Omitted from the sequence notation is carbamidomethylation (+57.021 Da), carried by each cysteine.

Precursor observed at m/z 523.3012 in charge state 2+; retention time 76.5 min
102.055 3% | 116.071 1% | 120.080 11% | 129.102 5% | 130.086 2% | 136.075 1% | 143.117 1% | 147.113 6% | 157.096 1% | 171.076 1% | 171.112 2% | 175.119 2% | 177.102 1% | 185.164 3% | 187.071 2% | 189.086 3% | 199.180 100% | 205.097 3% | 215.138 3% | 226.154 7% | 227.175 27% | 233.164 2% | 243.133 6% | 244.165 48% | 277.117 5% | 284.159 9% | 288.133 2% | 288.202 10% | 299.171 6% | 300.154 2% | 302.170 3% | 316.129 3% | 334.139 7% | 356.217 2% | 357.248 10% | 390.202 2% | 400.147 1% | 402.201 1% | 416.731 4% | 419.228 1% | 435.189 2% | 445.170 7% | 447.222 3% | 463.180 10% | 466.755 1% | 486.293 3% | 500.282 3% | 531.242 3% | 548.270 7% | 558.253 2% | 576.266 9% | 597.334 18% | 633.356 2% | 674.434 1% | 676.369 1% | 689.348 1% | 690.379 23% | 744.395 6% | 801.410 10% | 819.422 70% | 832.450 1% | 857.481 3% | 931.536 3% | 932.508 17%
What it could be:
#1 IIEGFELPK: 0.99
Modified residues: none | Monoisotopic mass: 1044.5855 Da | Precursor error: +2.2 ppm | Intensity explained: 76% | Bond coverage: 8 of 8 | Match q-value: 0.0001 | Order not shown by the fragments: none
Identified fragments: 199.180 -> a2 | 819.422 -> y7 | 244.165 -> y2 | 227.175 -> b2 | 690.379 -> y6 | 932.508 -> y8 | 120.080 -> immonium F | 463.180 -> int. EGFE | 357.248 -> y3 | 801.410 -> y7-H2O | 334.139 -> int. EGF | 226.154 -> y2-H2O | 147.113 -> y1 | 243.133 -> int. IE | 277.117 -> int. FE | 129.102 -> y1-H2O | 215.138 -> int. IE-CO | 102.055 -> immonium E | 447.222 -> int. IEGF | 205.097 -> int. GF | 486.293 -> y4 | 316.129 -> int. EGF-H2O | 633.356 -> y5 | 187.071 -> int. EG | 390.202 -> int. FEL | 130.086 -> y1-NH3 | 300.154 -> int. IEG | 356.217 -> b3 | 689.348 -> b6 | 177.102 -> int. GF-CO | 466.755 -> y8^2
Apparently also in the isolation window: TSLFPPDIR, 2+, precursor 523.29. Ions: 175.119 -> y1 | 189.086 -> b2 | 288.202 -> y2 | 302.170 -> b3 | 500.282 -> y4 | 597.334 -> y5 | 857.481 -> y7

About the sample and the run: Organism: Marchantia polymorpha. Conditions of this sample: run type: fraction series; material: thallus with rhizoids; pooled conditions: Tak-1, Tak-2, Mpfer-1, Mpmri-1; extract: strong cation exchange fractionation; fraction: SCX fraction 7. The digestion used trypsin. Setup: Q Exactive Plus, HCD.